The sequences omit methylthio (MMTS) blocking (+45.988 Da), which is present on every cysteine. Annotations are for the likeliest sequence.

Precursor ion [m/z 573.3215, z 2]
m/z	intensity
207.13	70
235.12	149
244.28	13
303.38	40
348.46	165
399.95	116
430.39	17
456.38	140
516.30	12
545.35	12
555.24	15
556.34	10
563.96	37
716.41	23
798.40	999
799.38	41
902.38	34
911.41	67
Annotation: y2 244.28 | y3 430.39 | y7 798.40 | y7^2+ 399.95 | y8 911.41 | y8^2+ 456.38 | b2 235.12 | b3 348.46 | b5 516.30 | b7 716.41 | b8 902.38 | a2 207.13 | y7 13C 799.38
Top candidate: AYIPASLWPK (0.99)
Mods: none | Calculated monoisotopic mass: 1144.6281 Da | Precursor mass error: +0.3 ppm | Share of listed intensity explained: 94% | Cleavages seen: 5 of 9 | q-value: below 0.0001 | Protein's organism: Bemisia tabaci | Order not fixed by the main ion series: A1-Y2, P4-A5, S6-L7, P9-K10

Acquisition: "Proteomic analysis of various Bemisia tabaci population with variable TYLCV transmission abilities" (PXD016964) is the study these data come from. Source species: Bemisia tabaci. Conditions of this sample: material: whole adult insects; medium: cotton seedlings. Cleavage enzyme: trypsin. Instrument: LTQ Orbitrap Velos. Fragment masses are of low resolution, good to about 0.5 m/z.